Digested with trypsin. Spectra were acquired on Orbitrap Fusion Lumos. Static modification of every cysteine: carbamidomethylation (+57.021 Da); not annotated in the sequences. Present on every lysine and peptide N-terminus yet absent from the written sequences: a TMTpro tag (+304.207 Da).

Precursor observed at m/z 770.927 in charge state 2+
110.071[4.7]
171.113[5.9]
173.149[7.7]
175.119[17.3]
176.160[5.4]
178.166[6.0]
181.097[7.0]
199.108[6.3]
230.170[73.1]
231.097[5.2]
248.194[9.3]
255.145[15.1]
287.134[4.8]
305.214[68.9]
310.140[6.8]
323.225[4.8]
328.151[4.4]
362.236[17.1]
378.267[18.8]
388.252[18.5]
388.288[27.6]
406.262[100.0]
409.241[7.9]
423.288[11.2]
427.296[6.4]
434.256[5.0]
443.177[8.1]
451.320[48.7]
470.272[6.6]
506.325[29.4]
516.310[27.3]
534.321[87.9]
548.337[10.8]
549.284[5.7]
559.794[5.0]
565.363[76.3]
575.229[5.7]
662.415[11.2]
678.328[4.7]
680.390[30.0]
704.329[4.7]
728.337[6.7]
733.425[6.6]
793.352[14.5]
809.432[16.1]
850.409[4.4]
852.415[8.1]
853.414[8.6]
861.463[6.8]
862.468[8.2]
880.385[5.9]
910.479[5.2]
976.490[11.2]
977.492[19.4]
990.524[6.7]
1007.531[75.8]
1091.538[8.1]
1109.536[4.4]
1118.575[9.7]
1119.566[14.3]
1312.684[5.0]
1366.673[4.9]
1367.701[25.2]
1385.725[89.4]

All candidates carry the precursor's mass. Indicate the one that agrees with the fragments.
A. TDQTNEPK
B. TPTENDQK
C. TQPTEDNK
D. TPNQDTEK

C, i.e. TQPTEDNK. Match counts for b and y ions: 2 for A, 2 for B, 10 for C and 2 for D.

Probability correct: 0.99
Explained peaks:
451.320,y1
565.363,y2
680.390,y3
809.432,y4
910.479,y5
1007.531,y6
406.262,b1
534.321,b2
861.463,b5
976.490,b6
548.337,y2-NH3
1118.575,y7-NH3
516.310,b2-H2O
378.267,a1
506.325,a2
171.113,int PT-CO
181.097,int PT-H2O
199.108,int PT
231.097,int TE
310.140,int PTE-H2O
328.151,int PTE
443.177,int PTED
305.214,cleaved tag